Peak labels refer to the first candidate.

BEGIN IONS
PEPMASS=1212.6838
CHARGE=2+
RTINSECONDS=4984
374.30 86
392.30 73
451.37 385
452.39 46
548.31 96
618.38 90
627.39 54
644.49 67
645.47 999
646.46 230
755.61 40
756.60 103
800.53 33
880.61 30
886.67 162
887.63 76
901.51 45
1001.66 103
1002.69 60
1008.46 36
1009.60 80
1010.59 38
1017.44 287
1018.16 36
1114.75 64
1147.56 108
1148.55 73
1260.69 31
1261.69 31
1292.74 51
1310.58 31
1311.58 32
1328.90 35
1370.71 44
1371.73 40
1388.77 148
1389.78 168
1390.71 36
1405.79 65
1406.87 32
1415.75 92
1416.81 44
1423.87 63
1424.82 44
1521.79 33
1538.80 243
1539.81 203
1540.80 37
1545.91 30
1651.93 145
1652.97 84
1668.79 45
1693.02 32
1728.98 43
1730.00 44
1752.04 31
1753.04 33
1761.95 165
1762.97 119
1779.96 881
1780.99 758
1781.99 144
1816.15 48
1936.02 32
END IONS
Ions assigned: y3 (645.47), b13 (1779.96), b13 M+1 (1780.99), y1 (451.37), y15++ (1017.44), b11 (1538.80), y3 M+1 (646.46), b11 M+1 (1539.81), b13-H2O (1761.95), y5 (886.67), b12 (1651.93), y6 (1001.66), y4-NH3 (756.60), y2 (548.31), y10 (1415.75), b12 M+1 (1652.97), b6 (1009.60), y5 M+1 (887.63), b1 (392.30), b10-H2O (1405.79), y7 (1114.75), b10 (1423.87), y6 M+1 (1002.69), y3-H2O (627.39), b9-H2O (1292.74), y1 M+1 (452.39), b10 M+1 (1424.82), y10 M+1 (1416.81), y4-H2O (755.61), b6 M+1 (1010.59), y9 (1328.90), b11-NH3 (1521.79), b10-H2O M+1 (1406.87), y14 (1936.02), a13 (1752.04), b5 (880.61)
Best candidate: [iTRAQ8plex]-SPPFFESLTLDLQPPK[iTRAQ8plex] (high)
Error: -1.3 ppm | Matched intensity: 78% | Protein: Cytoplasmic aconitate hydratase (Aco1, Q63270) | Precursor neutral mass: 2423.353 Da | Residues whose order the peaks leave open: P3-F5, L8-T9

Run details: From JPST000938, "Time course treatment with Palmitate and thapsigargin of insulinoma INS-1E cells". The sample was sourced from Rattus rattus. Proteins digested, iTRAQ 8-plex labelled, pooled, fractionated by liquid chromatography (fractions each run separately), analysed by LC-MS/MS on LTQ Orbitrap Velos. Sample conditions: material: INS-1E insulinoma cells; strain: INS-1E. Protein digestion was performed with trypsin. The measurements used LTQ Orbitrap Velos as the mass spectrometer and CID for fragmentation. The fragment scans are low resolution (about ±0.5 m/z).